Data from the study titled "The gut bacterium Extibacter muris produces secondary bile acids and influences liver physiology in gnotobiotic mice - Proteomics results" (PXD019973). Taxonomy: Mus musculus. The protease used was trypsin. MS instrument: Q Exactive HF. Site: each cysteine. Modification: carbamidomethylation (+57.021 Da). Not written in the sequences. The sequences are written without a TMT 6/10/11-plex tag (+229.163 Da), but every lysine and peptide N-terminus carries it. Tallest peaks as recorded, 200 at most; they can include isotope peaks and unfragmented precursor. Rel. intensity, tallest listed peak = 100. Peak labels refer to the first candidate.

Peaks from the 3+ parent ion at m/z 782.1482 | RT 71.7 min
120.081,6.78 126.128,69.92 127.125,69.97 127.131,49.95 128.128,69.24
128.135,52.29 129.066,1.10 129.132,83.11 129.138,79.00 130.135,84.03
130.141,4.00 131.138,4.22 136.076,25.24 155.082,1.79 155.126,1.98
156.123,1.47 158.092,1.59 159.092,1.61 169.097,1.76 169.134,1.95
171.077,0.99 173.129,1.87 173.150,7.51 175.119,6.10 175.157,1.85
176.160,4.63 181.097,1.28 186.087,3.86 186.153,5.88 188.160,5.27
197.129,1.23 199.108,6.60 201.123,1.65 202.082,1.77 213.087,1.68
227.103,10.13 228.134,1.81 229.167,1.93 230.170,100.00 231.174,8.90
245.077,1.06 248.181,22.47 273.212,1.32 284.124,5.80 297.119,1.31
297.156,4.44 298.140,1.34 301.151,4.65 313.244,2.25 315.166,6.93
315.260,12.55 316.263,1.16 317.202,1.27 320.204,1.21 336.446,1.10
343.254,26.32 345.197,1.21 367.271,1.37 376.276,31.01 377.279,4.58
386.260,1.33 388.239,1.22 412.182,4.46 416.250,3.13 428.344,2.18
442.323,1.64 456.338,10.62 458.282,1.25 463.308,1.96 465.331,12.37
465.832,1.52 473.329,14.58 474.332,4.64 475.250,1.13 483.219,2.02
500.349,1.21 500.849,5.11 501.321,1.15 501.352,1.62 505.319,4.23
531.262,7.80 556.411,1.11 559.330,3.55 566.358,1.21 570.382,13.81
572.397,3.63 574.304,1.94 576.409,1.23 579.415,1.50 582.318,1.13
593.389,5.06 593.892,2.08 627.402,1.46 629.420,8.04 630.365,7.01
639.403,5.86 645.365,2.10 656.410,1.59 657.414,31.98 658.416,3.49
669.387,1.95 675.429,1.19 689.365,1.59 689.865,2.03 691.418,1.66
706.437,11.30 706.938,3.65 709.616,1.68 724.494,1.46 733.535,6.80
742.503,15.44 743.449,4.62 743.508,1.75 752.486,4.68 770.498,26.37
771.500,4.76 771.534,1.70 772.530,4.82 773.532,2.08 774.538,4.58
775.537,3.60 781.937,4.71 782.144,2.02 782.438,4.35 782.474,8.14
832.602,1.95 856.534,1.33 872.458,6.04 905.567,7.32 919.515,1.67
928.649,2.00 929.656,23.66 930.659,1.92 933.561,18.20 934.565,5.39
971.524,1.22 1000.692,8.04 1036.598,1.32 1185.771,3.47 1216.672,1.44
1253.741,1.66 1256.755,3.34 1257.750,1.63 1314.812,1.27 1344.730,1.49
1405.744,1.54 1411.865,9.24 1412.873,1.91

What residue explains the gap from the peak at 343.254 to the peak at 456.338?
The step is 113.084; leucine or isoleucine (L/I) has residue mass 113.084 and matches it.

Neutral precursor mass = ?
It comes to 2343.423 Da, via (m/z − 1.00728) × 3.

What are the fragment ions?
intact tag at 230.170, reporter at 130.135, reporter at 129.132, reporter at 129.138, reporter at 127.125, reporter at 126.128, reporter at 128.128, reporter at 128.135, reporter at 127.131, b4 at 657.414, y1 at 376.276, b5 at 770.498, b1 at 343.254, Imm-Y at 136.076, y4 at 929.656, b6 at 933.561, a5 at 742.503, b3 at 570.382, a1 at 315.260, y4(2+) at 465.331, y9(2+) at 706.437, b2 at 456.338, internal PE at 227.103, y9 at 1411.865, intact tag isotope at 231.174, a4 at 629.420, y5 at 1000.692, a6 at 905.567, internal INS at 315.166, y2 at 733.535, internal PE-CO at 199.108, b4-H2O at 639.403, internal PEG at 284.124, b6 isotope at 934.565, y5(2+) at 500.849, y7(2+) at 593.389, b5 isotope at 771.500, b5-H2O at 752.486, y1 isotope at 377.279, internal PEGQ at 412.182, internal QAP at 297.156, reporter at 131.138, reporter at 130.141, internal GQ at 186.087, y9(2+) isotope at 706.938, b4 isotope at 658.416, y7 at 1185.771, a2 at 428.344, y7(2+) isotope at 593.892, internal PEGQA at 483.219, parent(3+) at 782.144, y3 at 832.602, internal PV-CO at 169.134, y4 isotope at 930.659, y9 isotope at 1412.873, internal SL-CO at 173.129, internal IN at 228.134, internal NS at 202.082, internal AP at 169.097, a5 isotope at 743.508, internal SL at 201.123, y5(2+) isotope at 501.352, internal GQ-CO at 158.092, y4(2+) isotope at 465.832, b10 at 1344.730, b9 at 1216.672, y2(2+) at 367.271, y8 at 1314.812, internal PV at 197.129, a1 isotope at 316.263

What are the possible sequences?
LINSLYPEGQAPVKK
Match confidence: 0.99
Looks chimeric with: SIEALLEAGQAQDTQASHAEANQQQTR/4 at m/z 781.89, with y1 at 175.119, b3 at 559.330, b4 at 630.365, b5 at 743.449, b6 at 856.534